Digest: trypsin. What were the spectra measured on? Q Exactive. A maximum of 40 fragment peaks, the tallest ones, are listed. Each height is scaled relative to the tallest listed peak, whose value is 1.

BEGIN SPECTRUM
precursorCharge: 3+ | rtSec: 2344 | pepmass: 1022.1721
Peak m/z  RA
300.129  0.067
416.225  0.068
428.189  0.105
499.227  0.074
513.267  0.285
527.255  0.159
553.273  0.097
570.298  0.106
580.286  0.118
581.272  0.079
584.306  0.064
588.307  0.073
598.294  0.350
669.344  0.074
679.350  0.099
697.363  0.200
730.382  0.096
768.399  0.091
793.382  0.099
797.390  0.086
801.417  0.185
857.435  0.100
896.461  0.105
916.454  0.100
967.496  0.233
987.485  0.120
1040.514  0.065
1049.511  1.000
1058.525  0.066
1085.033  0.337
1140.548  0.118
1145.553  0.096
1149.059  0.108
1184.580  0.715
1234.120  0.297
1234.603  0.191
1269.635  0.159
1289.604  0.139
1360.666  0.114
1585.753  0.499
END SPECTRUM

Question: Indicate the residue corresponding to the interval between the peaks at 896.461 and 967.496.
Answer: The two peaks differ by 71.035; this matches alanine (A), residue mass 71.037.

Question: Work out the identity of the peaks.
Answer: int. GGGQ at 300.129 | int. PGTEK at 513.267 | b(7) at 527.255 | y(6)-H2O at 570.298 | b(8)-H2O at 580.286 | b(8)-NH3 at 581.272 | y(6) at 588.307 | b(8) at 598.294 | b(9)-H2O at 679.350 | b(9) at 697.363 | y(8) at 730.382 | b(10) at 768.399 | y(18)^2+ at 793.382 | y(9) at 801.417 | y(19)^2+ at 857.435 | b(11) at 896.461 | y(10) at 916.454 | b(12) at 967.496 | y(11) at 987.485 | y(12)-H2O at 1040.514 | y(23)^2+ at 1049.511 | y(12) at 1058.525 | y(24)^2+ at 1085.033 | y(25)-NH3^2+ at 1140.548 | y(13) at 1145.553 | y(25)^2+ at 1149.059 | y(26)^2+ at 1184.580 | y(27)^2+ at 1234.120 | y(28)^2+ at 1269.635 | y(15) at 1289.604 | y(16) at 1360.666 | y(18) at 1585.753

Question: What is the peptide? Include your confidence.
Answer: VAGGGGQAVAQAPGTEKPQAGSSAADAAAAAAAER (99%)

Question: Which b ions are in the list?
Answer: b7, b8, b9, b10, b11 and b12.

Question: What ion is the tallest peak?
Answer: m/z 1049.511: y(23)^2+, the last 23 residues (PGTEKPQAGSSAADAAAAAAAER), charge 2+.

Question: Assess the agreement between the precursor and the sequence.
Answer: The calculated m/z is 1022.1729, so the error is -0.8 ppm.

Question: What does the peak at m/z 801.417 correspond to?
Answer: Ion y(9) is the peak at m/z 801.417: the last 9 residues (AAAAAAAER), charge 1+.